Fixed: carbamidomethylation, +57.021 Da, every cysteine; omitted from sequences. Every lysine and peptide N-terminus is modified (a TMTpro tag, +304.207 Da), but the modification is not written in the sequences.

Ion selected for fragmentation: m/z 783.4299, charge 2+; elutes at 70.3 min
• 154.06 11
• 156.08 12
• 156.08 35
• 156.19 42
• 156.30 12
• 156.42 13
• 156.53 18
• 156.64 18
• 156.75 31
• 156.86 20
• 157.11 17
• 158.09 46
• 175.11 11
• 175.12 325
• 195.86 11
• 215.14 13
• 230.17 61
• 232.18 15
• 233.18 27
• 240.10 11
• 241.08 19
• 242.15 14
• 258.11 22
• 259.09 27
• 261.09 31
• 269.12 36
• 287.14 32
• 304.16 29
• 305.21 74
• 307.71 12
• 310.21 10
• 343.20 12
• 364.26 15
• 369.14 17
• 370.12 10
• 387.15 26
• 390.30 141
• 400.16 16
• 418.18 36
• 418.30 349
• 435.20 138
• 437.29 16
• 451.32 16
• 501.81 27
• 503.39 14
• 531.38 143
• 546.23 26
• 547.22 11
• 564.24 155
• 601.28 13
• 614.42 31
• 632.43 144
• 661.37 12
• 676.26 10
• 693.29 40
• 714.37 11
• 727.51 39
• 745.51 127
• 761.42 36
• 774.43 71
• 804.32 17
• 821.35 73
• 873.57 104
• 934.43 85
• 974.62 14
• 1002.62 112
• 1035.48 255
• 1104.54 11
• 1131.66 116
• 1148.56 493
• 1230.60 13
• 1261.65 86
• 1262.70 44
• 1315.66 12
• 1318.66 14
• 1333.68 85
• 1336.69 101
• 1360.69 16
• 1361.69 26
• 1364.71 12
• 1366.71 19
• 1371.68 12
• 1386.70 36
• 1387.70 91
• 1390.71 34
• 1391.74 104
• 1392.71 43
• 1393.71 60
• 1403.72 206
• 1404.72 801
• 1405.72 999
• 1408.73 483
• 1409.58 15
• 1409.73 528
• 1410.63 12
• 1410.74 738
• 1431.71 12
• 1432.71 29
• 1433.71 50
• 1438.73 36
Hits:
1) IITLQEEMER, 0.99
Calculated monoisotopic mass: 1564.8455 Da; Matched intensity: 40%; Backbone bonds with an ion: 9 of 9; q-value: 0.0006; Neutral mass: 1564.845 Da; Stretches of unproven order: none
Matched peaks: 175.12 = y1; 304.16 = y2; 435.20 = y3; 564.24 = y4; 693.29 = y5; 821.35 = y6; 934.43 = y7; 1035.48 = y8; 1148.56 = y9; 418.30 = b1; 531.38 = b2; 632.43 = b3; 745.51 = b4; 873.57 = b5; 1002.62 = b6; 1131.66 = b7; 1262.70 = b8; 1391.74 = b9; 157.11 = y1-H2O; 158.09 = y1-NH3; 287.14 = y2-NH3; 418.18 = y3-NH3; 546.23 = y4-H2O; 547.22 = y4-NH3; 676.26 = y5-NH3; 804.32 = y6-NH3; 614.42 = b3-H2O; 727.51 = b4-H2O; 390.30 = a1; 503.39 = a2; 974.62 = a6; 774.43 = parent-H2O^2+; 343.20 = TLQ internal; 369.14 = QEE-H2O internal; 387.15 = QEE internal; 305.21 = tag ion

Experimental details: The origin of the sample is Mus musculus. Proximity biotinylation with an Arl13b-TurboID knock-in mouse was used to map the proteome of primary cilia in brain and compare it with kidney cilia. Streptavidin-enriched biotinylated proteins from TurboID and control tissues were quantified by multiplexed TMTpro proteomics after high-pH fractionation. The sample: extract: streptavidin-enriched biotinylated proteins; fraction: fraction 3. The digesting enzyme was trypsin. Fragmented by HCD.